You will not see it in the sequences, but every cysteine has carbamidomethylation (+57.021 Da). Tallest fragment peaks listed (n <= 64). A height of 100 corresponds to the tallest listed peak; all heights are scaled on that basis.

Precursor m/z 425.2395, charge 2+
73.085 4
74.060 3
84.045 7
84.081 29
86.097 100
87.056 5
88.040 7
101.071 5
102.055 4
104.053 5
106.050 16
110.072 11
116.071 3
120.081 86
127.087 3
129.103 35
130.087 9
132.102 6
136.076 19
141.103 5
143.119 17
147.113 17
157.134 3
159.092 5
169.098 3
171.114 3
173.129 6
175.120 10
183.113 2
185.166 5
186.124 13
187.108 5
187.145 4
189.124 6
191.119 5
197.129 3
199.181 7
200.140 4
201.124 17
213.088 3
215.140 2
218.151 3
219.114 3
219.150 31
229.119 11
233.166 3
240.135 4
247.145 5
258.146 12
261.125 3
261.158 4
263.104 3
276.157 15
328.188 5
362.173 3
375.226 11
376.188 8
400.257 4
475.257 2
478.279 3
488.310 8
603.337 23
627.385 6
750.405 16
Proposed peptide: VFDIVEK, tentative / VFDLVEK, tentative
I/L variants: identical fragment masses.
Neutral mass: 848.464 Da
Peak annotations under the best match: 84.045 imm. E-H2O; 84.081 imm. K-NH3; 86.097 imm. L/I; 88.040 imm. D; 102.055 imm. E; 120.081 imm. F; 129.103 y1-H2O; 130.087 y1-NH3; 147.113 y1; 201.124 int DI-CO; 219.150 a2; 229.119 int DI; 247.145 b2; 258.146 y2-H2O; 263.104 int FD; 276.157 y2; 328.188 int DIV; 362.173 b3; 375.226 y3; 376.188 int FDI; 475.257 b4; 488.310 y4; 603.337 y5; 750.405 y6

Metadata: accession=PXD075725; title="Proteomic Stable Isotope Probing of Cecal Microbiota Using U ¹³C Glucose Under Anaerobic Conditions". Proteins extracted from anaerobic cultures, FASP trypsin digestion (30 kDa filters), desalted; 1 µg peptides on XSelect CSH C18 nanoLC, 90 min gradient, Orbitrap Fusion DDA, HCD MS2 at 30,000 resolution, 5 m/z isolation window. Sample details: organism: mouse cecal microbiota; treatment: 100% U-13C glucose labelling; medium: deoxygenated M9 medium with 0.3 g/L sodium thioglycolate; setting: anaerobic incubation. Digest: trypsin. Acquired on Orbitrap Fusion Lumos with HCD.